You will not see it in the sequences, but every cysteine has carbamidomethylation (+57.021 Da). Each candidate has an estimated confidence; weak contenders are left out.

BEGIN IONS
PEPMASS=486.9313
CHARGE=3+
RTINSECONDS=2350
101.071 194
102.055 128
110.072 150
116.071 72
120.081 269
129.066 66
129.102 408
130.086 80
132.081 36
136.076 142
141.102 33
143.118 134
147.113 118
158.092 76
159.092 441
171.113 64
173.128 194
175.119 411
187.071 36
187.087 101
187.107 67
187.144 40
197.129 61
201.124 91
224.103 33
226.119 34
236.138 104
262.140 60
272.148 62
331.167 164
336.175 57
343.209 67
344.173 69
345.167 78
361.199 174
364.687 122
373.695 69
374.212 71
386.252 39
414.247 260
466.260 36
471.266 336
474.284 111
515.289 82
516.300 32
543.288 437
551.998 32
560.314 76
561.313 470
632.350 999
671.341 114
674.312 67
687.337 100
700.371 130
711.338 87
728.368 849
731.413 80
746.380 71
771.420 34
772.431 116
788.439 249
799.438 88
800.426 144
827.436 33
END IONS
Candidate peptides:
- RVSAEQGVASLWR (0.99)
Formula: C63H103N21O19
Bond coverage: 10 of 12
Taxon: Toxoplasma gondii
Measured neutral mass: 1457.772 Da
Residues whose order the peaks leave open: R1-S3
Identified fragments: 175.119 y1, 361.199 y2, 474.284 y3, 561.313 y4, 632.350 y5, 731.413 y6, 788.439 y7, 343.209 b3, 414.247 b4, 543.288 b5, 272.148 b5^2, 671.341 b6, 336.175 b6^2, 728.368 b7, 364.687 b7^2, 827.436 b8, 158.092 y1-17, 344.173 y2-17, 771.420 y7-17, 120.081 b2-17^2, 711.338 b7-17, 386.252 a4, 515.289 a5, 700.371 a7, 799.438 a8, 143.118 int VA-28, 171.113 int VA, 173.128 int SL-28, 187.107 int VS, 201.124 int SL, 101.071 imm. Q, 102.055 imm. E, 159.092 imm. W

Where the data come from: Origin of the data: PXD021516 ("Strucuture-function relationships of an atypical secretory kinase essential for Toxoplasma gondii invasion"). Sample species: Toxoplasma gondii GT1. Proteins were subjected to digestion with trypsin. MS/MS acquired on Q Exactive Plus.